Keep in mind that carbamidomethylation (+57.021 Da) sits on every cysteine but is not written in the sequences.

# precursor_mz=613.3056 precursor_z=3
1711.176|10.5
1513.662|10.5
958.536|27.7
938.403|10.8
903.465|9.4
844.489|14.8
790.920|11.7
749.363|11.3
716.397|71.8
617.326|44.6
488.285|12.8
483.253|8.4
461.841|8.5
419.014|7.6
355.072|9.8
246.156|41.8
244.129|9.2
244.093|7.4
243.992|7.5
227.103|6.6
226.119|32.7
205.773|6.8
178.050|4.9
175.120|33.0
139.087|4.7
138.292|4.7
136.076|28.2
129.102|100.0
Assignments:
136.08 → imm(Y)
175.12 → y1
226.12 → b2-H2O
227.10 → b2-NH3
244.09 → internal DGA
244.13 → b2
246.16 → y2
488.29 → y4
617.33 → y5
716.40 → y6
844.49 → y7
958.54 → y8
Putative peptide: KDVDGAYMNKVELEAR, very strong, 99%
Mods: none
Explained intensity: 59%
Cleavages seen: 8 of 15
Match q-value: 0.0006
Order not fixed by the main ion series: K1-D2, V3-M8, L13-E14

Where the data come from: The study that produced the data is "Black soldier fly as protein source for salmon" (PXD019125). Sampled organism(s): Salmo salar. The sample: material: skin mucus; time: 7 weeks of feeding. Cleaved with trypsin. Fragmentation was carried out by HCD, with Q Exactive as the instrument.